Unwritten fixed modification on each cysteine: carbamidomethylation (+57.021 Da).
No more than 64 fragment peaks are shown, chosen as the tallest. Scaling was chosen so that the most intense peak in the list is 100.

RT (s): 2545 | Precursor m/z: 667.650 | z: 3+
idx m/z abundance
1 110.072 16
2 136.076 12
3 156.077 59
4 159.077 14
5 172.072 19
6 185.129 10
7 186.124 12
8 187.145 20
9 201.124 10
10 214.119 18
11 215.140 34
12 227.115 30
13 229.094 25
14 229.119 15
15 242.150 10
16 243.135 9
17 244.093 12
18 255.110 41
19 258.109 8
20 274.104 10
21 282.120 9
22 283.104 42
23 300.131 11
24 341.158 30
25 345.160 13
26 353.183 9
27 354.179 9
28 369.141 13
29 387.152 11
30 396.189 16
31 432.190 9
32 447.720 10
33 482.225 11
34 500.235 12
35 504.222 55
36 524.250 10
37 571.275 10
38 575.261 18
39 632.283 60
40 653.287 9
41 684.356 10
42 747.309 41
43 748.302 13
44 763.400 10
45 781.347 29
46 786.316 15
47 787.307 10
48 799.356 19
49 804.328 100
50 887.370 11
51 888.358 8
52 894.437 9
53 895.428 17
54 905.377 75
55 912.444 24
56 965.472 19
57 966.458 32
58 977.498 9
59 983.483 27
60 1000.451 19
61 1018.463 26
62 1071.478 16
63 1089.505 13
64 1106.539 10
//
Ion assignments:
imm(H) 110.072
imm(Y) 136.076
y1 156.077
internal-TG 159.077
b2 172.072
internal-AL 185.129
internal-LT-CO 187.145
internal-LT 215.140
y2 227.115
b3 229.094
internal-QL 242.150
internal-LE 243.135
internal-DGA 244.093
internal-EQ 258.109
internal-TGD 274.104
b4-H2O 282.120
b4-NH3 283.104
b4 300.131
y3 341.158
internal-EEQ-H2O 369.141
internal-EEQ 387.152
b5-NH3 396.189
internal-LEEQ 500.235
y4 504.222
b6-H2O 524.250
y5 575.261
y6 632.283
b7-H2O 653.287
y7 747.309
b8-H2O 781.347
y8-H2O 786.316
y8-NH3 787.307
b8 799.356
y8 804.328
y9-H2O 887.370
y9-NH3 888.358
b9-H2O 894.437
y9 905.377
b9 912.444
b10-H2O 965.472
b10-NH3 966.458
b10 983.483
y10-H2O 1000.451
y10 1018.463
y11 1089.505
Best hit: GNGALEEQLALTGDGAYNAH (confidence 0.99)
Formula: C84H129N25O32
Intensity explained: 81%
Bonds covered: 15 of 19
Protein: Integrin alpha-9 (ITGA9, Q13797)
Position in protein: 344-363
Taxon: Homo sapiens
Observed mass: 1999.928 Da
Order not shown by the fragments: G1-N2, L5-Q8

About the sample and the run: The material is from Homo sapiens. Fragmented using HCD.